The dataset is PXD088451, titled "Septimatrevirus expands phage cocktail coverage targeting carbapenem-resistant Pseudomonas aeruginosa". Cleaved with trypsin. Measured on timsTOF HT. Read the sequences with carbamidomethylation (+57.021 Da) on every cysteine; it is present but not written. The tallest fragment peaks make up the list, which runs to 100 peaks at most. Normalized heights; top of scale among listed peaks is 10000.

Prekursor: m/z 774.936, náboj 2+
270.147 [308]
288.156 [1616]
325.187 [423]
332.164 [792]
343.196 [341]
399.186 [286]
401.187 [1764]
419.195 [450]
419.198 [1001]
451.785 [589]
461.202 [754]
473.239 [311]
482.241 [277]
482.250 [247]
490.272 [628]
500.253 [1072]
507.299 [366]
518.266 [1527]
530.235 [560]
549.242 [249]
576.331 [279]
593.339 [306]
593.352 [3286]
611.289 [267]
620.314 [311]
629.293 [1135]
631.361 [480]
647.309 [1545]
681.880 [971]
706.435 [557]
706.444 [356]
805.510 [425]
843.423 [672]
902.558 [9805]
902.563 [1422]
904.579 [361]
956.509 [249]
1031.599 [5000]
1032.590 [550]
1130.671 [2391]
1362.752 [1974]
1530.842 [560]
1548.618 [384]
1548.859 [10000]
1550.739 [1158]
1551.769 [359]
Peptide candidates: {"SVTMVEPVLPAHLR": "99%"}
Modifications: none
Matched intensity: 82%
Backbone bonds with an ion: 8 of 13
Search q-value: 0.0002
Order not shown by the fragments: S1-V2, P10-R14
Fragment assignments: b3-H2O 270.147, b3 288.156, internal VTM 332.164, b4-H2O 401.187, b4 419.195, y8^2 451.785, a5 490.272, b5-H2O 500.253, y9-H2O^2 507.299, b5 518.266, y5-NH3 576.331, y5 593.352, b6-H2O 629.293, y11^2 631.361, b6 647.309, y12^2 681.880, y6 706.435, y7 805.510, b8 843.423, y8 902.558, b9 956.509, y9 1031.599, y10 1130.671, y12 1362.752, prec 1548.859